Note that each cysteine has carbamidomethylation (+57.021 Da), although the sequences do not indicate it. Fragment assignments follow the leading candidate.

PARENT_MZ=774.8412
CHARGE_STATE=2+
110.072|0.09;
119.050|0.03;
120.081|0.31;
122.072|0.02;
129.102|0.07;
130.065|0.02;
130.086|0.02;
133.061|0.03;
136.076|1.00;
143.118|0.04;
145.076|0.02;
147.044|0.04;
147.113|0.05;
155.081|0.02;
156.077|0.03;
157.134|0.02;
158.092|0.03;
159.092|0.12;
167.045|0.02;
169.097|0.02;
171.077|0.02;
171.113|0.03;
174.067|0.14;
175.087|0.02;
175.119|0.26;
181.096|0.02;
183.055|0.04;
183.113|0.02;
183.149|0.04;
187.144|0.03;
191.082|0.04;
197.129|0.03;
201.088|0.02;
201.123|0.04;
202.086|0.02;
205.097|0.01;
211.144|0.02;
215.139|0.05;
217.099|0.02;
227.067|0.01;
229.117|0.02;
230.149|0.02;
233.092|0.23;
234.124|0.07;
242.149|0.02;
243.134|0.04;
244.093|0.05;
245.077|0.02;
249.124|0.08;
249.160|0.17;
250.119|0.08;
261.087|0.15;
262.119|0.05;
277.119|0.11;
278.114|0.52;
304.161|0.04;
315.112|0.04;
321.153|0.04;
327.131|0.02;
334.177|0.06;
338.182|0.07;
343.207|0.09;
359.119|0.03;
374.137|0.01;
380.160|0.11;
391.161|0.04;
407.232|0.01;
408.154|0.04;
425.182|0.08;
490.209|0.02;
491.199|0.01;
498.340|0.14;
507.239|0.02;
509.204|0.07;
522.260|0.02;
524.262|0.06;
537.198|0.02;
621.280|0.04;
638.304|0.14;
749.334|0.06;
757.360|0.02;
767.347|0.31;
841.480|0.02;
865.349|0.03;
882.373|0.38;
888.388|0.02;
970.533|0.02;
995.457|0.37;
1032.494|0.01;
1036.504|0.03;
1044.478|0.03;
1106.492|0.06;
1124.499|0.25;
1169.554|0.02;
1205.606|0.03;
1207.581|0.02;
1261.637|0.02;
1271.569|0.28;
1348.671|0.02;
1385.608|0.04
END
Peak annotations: 136.076 immonium Y, 278.114 b2, 882.373 y6, 995.457 y7, 767.347 y5, 120.081 immonium F, 1271.569 y9, 175.119 y1, 1124.499 y8, 261.087 b2-NH3, 638.304 y4, 159.092 immonium W, 277.119 FE internal, 249.124 FE-CO internal, 425.182 b3, 250.119 a2, 338.182 y2, 234.124 NF-CO internal, 524.262 y3, 1106.492 y8-H2O, 749.334 y5-H2O, 262.119 NF internal, 215.139 EI-CO internal, 244.093 EN internal, 321.153 y2-NH3, 391.161 NFE internal, 621.280 y4-NH3, 408.154 b3-NH3, 201.123 ID-CO internal, 1385.608 y10, 243.134 EI internal, 158.092 y1-NH3, 359.119 DEN internal, 865.349 y6-NH3, 229.117 ID internal, 507.239 y3-NH3, 245.077 DE internal, 537.198 b4-NH3, 227.067 DE-H2O internal
Call: YNFEIDENWYR
Confidence in the match: 99%
Also possible: none in contention
Mods: none
Elemental formula: C72H93N17O22
Theoretical neutral mass: 1547.6681 Da
Error: -0.2 ppm
Cleavages seen: 10 of 10
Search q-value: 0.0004
Observed mass: 1547.668 Da

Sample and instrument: The study covers Spodoptera frugiperda and Trichoplusia ni. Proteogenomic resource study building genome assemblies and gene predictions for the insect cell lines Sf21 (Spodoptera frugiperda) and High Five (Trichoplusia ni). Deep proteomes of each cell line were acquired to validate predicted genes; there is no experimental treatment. Conditions of this sample: strain: Sf21; material: cells; extract: tryptic peptides, high pH reversed-phase prefractionated; method: MaxQuant Andromeda peak list, HCD FTMS. The peptides come from proteins digested with trypsin. Where isotope peaks gave a fragment's charge, it was converted to its singly charged m/z.